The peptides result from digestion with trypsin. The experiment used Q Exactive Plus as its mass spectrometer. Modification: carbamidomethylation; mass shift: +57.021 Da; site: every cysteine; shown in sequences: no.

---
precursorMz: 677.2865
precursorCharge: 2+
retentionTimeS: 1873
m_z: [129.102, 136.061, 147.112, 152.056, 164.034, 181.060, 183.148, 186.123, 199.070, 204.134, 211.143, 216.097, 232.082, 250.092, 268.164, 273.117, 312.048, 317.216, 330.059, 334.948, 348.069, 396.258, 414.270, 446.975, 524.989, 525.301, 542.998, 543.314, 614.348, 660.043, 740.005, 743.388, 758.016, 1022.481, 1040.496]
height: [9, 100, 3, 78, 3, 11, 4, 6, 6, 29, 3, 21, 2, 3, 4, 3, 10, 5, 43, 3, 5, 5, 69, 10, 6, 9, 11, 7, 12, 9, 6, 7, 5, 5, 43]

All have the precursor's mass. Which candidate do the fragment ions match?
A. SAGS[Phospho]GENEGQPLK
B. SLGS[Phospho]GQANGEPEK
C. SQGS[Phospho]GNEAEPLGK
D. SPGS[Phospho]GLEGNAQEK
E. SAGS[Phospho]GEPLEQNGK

Candidate C: SQGS[Phospho]GNEAEPLGK. b and y ions matched: 2 for A, 1 for B, 9 for C, 1 for D and 3 for E.

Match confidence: firm, 99%
Annotation:
129.102,y1-18
147.112,y1
186.123,y2-18
199.070,b2-17
204.134,y2
216.097,b2
268.164,internal PLG
273.117,b3
317.216,y3
396.258,y4-18
414.270,y4
525.301,y5-18
543.314,y5
614.348,y6
743.388,y7
1040.496,y11-98